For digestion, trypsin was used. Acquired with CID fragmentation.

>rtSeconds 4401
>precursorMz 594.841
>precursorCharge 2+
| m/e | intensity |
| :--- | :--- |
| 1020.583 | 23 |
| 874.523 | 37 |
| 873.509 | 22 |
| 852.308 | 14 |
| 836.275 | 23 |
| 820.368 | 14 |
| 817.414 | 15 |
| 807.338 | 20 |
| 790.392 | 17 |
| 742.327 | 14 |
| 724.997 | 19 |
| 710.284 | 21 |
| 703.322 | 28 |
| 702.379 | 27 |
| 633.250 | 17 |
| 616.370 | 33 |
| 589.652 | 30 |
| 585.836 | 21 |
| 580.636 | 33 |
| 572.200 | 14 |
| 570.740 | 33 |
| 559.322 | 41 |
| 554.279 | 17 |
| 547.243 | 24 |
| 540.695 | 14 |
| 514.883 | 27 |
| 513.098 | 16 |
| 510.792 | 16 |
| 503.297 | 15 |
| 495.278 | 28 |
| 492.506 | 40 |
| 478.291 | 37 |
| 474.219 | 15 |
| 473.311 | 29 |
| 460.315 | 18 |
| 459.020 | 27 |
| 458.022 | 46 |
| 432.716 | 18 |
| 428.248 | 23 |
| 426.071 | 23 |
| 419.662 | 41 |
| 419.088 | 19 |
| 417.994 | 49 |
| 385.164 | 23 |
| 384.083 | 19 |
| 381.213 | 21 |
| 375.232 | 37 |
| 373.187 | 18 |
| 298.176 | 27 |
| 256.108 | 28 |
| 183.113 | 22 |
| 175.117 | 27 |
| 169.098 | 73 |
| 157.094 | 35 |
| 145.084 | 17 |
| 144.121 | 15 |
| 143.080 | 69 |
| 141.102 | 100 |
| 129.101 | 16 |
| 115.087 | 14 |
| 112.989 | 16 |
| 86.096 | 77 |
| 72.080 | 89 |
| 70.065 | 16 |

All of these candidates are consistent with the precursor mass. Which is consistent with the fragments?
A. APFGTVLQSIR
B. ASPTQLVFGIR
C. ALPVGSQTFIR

Candidate A.

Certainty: firm, 99%
Peaks accounted for: 70.065 = imm P; 72.080 = imm V; 86.096 = imm L/I; 141.102 = a2; 169.098 = b2; 175.117 = y1; 373.187 = b4; 375.232 = y3; 428.248 = y8-H2O²⁺; 503.297 = y4; 510.792 = y9²⁺; 559.322 = y10²⁺; 585.836 = precursor-H2O²⁺; 616.370 = y5; 873.509 = y8; 1020.583 = y9